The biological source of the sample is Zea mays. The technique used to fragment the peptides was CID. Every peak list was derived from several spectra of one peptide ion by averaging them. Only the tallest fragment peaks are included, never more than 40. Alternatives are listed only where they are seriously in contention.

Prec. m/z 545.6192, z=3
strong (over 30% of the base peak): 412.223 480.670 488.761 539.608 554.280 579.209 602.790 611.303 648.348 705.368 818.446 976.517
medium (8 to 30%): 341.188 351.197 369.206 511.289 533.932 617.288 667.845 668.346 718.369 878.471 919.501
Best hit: QATINMGTIGHVAHGK - very strong, 99%
Elemental formula: C69H115N23O21S
Calculated monoisotopic mass: 1633.8359 Da
Order taken from the database: Q1-A2, H14-K16
Peak annotations: [(341.188, "y3"), (412.223, "y4"), (511.289, "y5"), (648.348, "y6"), (705.368, "y7"), (818.446, "y8"), (919.501, "y9"), (976.517, "y10"), (488.761, "y10^2"), (554.280, "y11^2"), (611.303, "y12^2"), (667.845, "y13^2"), (718.369, "y14^2"), (602.790, "y12-NH3^2"), (539.608, "parent-H2O^3"), (668.346, "y13^2 isotope")]